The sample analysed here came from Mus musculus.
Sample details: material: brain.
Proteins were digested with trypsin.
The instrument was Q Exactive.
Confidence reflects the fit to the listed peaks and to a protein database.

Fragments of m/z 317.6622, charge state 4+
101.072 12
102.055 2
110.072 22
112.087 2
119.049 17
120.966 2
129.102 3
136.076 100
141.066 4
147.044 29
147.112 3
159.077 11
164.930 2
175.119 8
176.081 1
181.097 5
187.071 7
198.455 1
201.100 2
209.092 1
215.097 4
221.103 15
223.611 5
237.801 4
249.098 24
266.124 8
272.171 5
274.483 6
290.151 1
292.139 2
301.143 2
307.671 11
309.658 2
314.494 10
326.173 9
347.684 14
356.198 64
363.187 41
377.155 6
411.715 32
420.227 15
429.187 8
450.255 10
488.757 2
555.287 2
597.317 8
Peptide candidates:
#1 YQHQPGERPR | confident, 98%
Theoretical neutral mass: 1266.6218 Da | Share of listed intensity explained: 63% | Bond coverage: 6 of 9 | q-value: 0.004 | Organism: Mus musculus | Residues whose order the peaks leave open: Y1-Q2, G6-R8
Identified fragments:
- imm. Q, 101.072
- imm. E, 102.055
- imm. H, 110.072
- imm. R-NH3, 112.087
- imm. Y, 136.076
- internal GE-CO, 159.077
- y1, 175.119
- internal GE, 187.071
- b3 2+, 215.097
- y6 3+, 237.801
- internal QH, 266.124
- y2, 272.171
- y5 2+, 307.671
- y8 3+, 326.173
- y6-NH3 2+, 347.684
- y6 2+, 356.198
- y7-NH3 2+, 411.715
- y7 2+, 420.227
- b3, 429.187
- y8 2+, 488.757